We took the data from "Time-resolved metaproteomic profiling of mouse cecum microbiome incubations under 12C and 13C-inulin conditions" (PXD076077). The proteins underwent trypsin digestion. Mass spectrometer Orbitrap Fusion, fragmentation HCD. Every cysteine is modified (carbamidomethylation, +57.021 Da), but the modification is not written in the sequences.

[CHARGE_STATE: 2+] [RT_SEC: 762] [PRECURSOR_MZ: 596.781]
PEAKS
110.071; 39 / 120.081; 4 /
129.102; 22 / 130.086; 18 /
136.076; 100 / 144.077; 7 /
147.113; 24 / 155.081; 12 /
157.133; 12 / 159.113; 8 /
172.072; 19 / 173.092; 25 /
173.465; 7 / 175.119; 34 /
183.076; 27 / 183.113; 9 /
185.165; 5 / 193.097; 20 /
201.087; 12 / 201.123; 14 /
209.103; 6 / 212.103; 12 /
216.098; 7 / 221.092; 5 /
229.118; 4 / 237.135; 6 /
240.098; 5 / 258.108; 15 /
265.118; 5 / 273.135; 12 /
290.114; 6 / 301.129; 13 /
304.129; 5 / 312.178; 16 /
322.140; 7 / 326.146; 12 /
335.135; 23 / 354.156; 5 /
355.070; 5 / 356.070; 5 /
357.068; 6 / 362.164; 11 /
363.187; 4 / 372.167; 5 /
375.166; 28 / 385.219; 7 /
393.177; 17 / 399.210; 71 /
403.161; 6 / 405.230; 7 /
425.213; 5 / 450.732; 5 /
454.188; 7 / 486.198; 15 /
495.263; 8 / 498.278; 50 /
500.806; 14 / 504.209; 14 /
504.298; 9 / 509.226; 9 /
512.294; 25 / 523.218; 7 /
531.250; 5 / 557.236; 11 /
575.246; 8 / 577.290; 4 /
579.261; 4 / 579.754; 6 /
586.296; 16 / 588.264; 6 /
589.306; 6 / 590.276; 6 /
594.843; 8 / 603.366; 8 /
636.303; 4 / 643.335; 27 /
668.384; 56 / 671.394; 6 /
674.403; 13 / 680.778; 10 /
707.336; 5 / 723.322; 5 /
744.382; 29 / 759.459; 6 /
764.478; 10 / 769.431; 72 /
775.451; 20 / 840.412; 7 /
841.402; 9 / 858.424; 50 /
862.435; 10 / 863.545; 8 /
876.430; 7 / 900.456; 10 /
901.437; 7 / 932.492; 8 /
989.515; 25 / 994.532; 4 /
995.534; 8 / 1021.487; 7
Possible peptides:
#1 NGYNTMISHR (99%)
Mods: none; Monoisotopic mass: 1191.5455 Da; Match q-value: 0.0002; Order taken from the database: N1-G2
Peak labels:
* 175.119 = y1 +R
* 312.178 = y2 +H
* 399.210 = y3 +S
* 512.294 = y4 +I
* 643.335 = y5 +M
* 744.382 = y6 +T
* 858.424 = y7 +N
* 1021.487 = y8 +Y
* 172.072 = b2 +NG
* 335.135 = b3 +Y
* 495.263 = y4-NH3
* 840.412 = y7-H2O
* 841.402 = y7-NH3
* 531.250 = y9-NH3 2+
* 144.077 = a2
* 588.264 = p-NH3 2+
* 110.071 = H immonium
* 136.076 = Y immonium
Probably mixed in: EAGYTAVVSHR/2 at m/z 595.30, with b2 201.087, b3 258.108, y4 498.278, y6 668.384, y7 769.431, y8 932.492, y9 989.515